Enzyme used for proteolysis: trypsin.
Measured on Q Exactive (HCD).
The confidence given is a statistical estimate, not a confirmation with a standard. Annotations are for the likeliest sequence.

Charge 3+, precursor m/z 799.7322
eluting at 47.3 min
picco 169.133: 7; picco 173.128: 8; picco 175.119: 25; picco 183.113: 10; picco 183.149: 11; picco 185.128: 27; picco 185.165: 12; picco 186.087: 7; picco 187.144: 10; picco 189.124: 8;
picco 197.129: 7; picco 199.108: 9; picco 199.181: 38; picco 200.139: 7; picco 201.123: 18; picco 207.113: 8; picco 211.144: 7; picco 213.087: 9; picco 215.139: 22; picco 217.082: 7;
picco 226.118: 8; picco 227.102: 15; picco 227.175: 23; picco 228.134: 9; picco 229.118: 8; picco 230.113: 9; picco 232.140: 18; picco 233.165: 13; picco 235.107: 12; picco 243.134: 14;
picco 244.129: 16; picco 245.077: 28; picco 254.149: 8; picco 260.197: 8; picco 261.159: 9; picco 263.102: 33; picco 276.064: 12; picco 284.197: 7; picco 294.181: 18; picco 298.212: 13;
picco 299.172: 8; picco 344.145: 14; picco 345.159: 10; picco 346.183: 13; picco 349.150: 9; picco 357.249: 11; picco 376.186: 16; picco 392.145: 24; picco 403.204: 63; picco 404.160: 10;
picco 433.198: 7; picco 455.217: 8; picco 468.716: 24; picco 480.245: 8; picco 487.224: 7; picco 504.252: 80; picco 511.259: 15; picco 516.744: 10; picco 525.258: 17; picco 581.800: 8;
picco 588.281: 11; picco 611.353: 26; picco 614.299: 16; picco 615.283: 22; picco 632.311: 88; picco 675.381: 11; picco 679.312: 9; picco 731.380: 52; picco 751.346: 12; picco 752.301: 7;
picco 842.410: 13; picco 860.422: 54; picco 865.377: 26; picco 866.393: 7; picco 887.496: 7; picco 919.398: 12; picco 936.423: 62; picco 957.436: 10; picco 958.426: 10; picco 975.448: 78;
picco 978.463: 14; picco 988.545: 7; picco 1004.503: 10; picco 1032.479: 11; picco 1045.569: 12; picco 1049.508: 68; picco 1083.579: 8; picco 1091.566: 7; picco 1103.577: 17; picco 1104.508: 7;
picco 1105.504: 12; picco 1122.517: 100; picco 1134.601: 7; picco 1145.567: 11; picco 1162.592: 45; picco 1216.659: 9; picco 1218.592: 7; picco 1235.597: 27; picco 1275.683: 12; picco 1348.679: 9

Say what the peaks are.
175.119 is y1; 232.140 is y2; 346.183 is y3; 403.204 is y4; 504.252 is y5; 632.311 is y6; 731.380 is y7; 860.422 is y8; 975.448 is y9; 1122.517 is y10; 1235.597 is y11; 1348.679 is y12; 185.128 is b2; 345.159 is b3; 588.281 is b5; 751.346 is b6; 433.198 is b7++; 936.423 is b8; 468.716 is b8++; 1049.508 is b9; 525.258 is b9++; 1162.592 is b10; 581.800 is b10++; 1275.683 is b11; 487.224 is y5-NH3; 614.299 is y6-H2O; 615.283 is y6-NH3; 842.410 is y8-H2O; 957.436 is y9-H2O; 958.426 is y9-NH3; 1104.508 is y10-H2O; 919.398 is b8-NH3; 1032.479 is b9-NH3; 516.744 is b9-NH3++; 1145.567 is b10-NH3; 1134.601 is a10; 186.087 is int. NA; 199.181 is int. LL-CO; 200.139 is int. VQ-CO; 201.123 is int. EV-CO; 217.082 is int. DE-CO; 227.175 is int. LL; 228.134 is int. VQ; 229.118 is int. EV; 230.113 is int. QT; 233.165 is int. IF-CO; 235.107 is int. FD-CO; 244.129 is int. DK; 245.077 is int. DE; 261.159 is int. IF; 263.102 is int. FD; 276.064 is int. C(cam)D; 298.212 is int. ALL; 299.172 is int. NAL; 344.145 is int. DEV; 349.150 is int. YNA; 376.186 is int. IFD; 392.145 is int. FDE; 404.160 is int. C(cam)DK

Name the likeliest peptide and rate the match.
ALC(cam)DKYNALLIFDEVQTGNGR
P(correct): 99%

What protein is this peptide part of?
Acetylornithine aminotransferase (aruC, B6EML3), residues 213 to 233.

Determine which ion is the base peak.
mz=1122.517; ion=y10; description=the last 10 residues (FDEVQTGNGR), charge 1+